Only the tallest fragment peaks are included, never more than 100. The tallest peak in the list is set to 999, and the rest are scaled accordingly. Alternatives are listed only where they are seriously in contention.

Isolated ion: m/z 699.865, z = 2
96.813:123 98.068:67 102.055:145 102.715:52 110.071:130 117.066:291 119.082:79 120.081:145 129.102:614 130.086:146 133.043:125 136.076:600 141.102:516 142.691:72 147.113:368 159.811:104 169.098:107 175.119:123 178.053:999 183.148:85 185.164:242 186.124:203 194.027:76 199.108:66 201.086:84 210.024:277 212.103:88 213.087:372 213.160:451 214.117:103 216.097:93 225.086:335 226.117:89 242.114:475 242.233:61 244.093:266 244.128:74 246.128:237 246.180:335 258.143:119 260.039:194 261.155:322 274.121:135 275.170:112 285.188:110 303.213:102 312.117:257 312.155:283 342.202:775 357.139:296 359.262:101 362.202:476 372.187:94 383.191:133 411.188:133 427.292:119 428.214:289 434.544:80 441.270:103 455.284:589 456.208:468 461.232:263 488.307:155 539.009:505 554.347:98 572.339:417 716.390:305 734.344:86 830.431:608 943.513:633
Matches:
#1 [Carbamidomethyl]-SPDVINGSPISQK (medium, 70%)
Precursor neutral mass: 1397.715 Da
Explained peaks: {"147.113": "y1", "275.170": "y2", "362.202": "y3", "572.339": "y5", "716.390": "y7", "830.431": "y8", "943.513": "y9", "242.114": "b2", "357.139": "b3", "456.208": "b4", "129.102": "y1-H2O", "130.086": "y1-NH3", "258.143": "y2-NH3", "117.066": "a1", "214.117": "a2", "428.214": "a4", "312.155": "internal-PDV", "372.187": "internal-INGS"}

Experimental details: In terms of species, the sample is from Homo sapiens. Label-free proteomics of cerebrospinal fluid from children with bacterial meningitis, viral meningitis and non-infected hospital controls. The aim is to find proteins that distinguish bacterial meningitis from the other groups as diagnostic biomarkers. Protease used: trypsin. The peptides were measured on Q Exactive. Note that fragments of known charge are reported as if singly charged.